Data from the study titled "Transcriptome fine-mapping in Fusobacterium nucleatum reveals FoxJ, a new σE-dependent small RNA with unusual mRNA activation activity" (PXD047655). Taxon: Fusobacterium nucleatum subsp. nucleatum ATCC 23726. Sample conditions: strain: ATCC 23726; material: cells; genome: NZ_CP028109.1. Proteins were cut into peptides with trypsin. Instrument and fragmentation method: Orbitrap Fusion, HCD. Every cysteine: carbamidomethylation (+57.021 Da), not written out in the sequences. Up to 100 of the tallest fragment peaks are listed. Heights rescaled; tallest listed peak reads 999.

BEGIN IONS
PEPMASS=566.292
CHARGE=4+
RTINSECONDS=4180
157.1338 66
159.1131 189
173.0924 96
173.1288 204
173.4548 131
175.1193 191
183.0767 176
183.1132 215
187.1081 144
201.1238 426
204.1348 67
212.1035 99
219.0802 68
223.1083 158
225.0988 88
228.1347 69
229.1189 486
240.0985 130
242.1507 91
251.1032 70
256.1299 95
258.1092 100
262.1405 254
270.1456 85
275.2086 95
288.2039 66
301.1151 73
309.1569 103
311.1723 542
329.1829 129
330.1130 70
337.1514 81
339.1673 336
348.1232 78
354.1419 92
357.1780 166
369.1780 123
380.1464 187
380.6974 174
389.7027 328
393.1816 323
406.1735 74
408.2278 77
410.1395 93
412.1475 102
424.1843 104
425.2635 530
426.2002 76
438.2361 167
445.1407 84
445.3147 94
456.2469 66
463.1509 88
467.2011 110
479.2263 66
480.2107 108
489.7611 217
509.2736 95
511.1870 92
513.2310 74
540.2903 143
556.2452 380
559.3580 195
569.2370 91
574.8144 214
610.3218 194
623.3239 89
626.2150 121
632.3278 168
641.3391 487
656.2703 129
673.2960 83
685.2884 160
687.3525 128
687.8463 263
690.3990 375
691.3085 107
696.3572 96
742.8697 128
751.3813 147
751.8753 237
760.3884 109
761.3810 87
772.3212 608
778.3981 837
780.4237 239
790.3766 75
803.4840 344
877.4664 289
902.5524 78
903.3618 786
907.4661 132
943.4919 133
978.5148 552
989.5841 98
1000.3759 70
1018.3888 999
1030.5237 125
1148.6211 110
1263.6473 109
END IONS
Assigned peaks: 173.0924 a2+; 175.1193 y1+; 183.0767 b2-H2O+; 228.1347 internal AGV; 240.0985 b3-H2O+; 258.1092 b3+; 288.2039 y2+; 301.1151 internal QN(deam)G; 329.1829 a4+; 339.1673 b4-H2O+; 354.1419 internal HTD; 357.1780 b4+; 380.6974 y6-H2O++; 389.7027 y6++; 425.2635 y3+; 438.2361 b5-H2O+; 456.2469 b5+; 489.7611 y8++; 540.2903 y4+; 574.8144 y10++; 623.3239 y5-H2O+; 632.3278 y11++; 641.3391 y5+; 687.3525 y12-H2O++; 687.8463 y12-NH3++; 696.3572 y12++; 751.3813 y13-H2O++; 751.8753 y13-NH3++; 760.3884 y13++; 778.3981 y6+; 877.4664 y7+; 978.5148 y8+; 1148.6211 y10+; 1263.6473 y11+
First choice: EAGVVSSLQQN(deam)GITVHTDHIR, probability 99%
Modified residues: deamidation on N11
Calculated mass: 2261.1400 Da
Source protein: LUD domain-containing protein (HMPREF0397_1652, D5REL7)
Species: Fusobacterium nucleatum
Measured neutral mass: 2261.139 Da